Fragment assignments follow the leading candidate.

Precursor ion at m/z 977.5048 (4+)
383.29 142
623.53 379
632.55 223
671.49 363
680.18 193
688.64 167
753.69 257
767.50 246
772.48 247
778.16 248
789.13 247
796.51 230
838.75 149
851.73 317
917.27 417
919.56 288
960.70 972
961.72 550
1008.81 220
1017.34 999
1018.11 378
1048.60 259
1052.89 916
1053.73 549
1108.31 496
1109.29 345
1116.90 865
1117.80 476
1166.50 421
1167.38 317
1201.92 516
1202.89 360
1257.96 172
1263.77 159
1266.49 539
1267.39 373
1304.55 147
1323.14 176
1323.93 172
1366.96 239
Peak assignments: y3 = 383.29; y6 = 767.50; y14++ = 851.73; y15++ = 917.27; y16++ = 960.70; y17++ = 1017.34; y18++ = 1052.89; y19++ = 1116.90; y20++ = 1166.50; y21++ = 1201.92; y22++ = 1266.49; y23++ = 1323.14; b7 = 671.49; b8 = 772.48; b9 = 919.56; b10 = 1048.60; b12 = 1263.77; b12++ = 632.55; b14++ = 753.69; b15++ = 789.13; y13++ or y20+++ = 778.16; b16++ or y22-H2O+++ = 838.75
Best candidate: SRGIGTVTFEQSIEAVQAISMFNGQLLFDRPMHVK
Reliability: firm
PTMs: none; Chemical formula: C173H276N48O51S2; Calculated monoisotopic mass: 3905.9920 Da; Mass error: -0.5 ppm; Matched intensity: 61%; Bonds covered: 16 of 34; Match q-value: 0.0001; From protein: Heterogeneous nuclear ribonucleoprotein M (HNRNPM, P52272); Residues: 243-277; Stretches of unproven order: S1-V7, Q11-S12, F22-D29, R30-M32, H33-K35

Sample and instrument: Derived from Homo sapiens. The sample: strain: HEK293T; material: cells; extract: GFP-Trap immunoprecipitate, on-bead tryptic digest. Digestion protease: trypsin. Spectra from Orbitrap Fusion, fragmentation method HCD. Low-resolution MS/MS; allow 0.5 m/z on fragment masses.